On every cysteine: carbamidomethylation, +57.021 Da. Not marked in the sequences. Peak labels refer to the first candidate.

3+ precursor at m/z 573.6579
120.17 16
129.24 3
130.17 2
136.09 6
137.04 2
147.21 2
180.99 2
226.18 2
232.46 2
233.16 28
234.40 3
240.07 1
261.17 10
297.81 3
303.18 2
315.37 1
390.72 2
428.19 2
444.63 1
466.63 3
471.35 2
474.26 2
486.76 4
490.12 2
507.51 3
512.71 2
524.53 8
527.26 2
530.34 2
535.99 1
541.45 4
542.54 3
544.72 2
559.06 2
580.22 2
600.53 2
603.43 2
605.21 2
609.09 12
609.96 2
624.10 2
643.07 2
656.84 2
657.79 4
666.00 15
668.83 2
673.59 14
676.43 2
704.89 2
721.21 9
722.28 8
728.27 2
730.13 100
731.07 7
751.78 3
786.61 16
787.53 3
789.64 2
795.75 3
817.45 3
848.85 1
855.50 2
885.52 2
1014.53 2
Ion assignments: 147.21 (y1 +K) | 580.22 (y9++) | 609.09 (y10++ +G) | 673.59 (y11++ +E) | 730.13 (y12++ +L) | 786.61 (y13++ +I) | 261.17 (b2 +FI) | 233.16 (a2) | 721.21 (y12-H2O++ or y12-NH3++) | 120.17 (Imm-F)
Rank 1: FILEGRFPERVVEK
Match confidence: secure
Alternative assignments: none
Modifications: none; Elemental formula: C80H127N21O21; Theoretical neutral mass: 1717.9515 Da; Error: +0.2 ppm; From protein: Large ribosomal subunit protein uL13 (rplM, A9W605); Location: 91-104; Taxon: Methylorubrum extorquens; Precursor neutral mass: 1717.952 Da; Order taken from the database: R6-E13

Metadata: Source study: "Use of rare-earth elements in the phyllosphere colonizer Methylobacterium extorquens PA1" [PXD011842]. The sample was prepared from Methylorubrum extorquens PA1. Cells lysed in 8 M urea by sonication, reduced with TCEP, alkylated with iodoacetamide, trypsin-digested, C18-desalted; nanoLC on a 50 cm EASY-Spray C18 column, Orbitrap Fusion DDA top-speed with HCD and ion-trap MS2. The proteins underwent trypsin digestion. Spectra were acquired by HCD fragmentation; the instrument was Orbitrap Fusion. The fragment scans are low resolution (about ±0.5 m/z).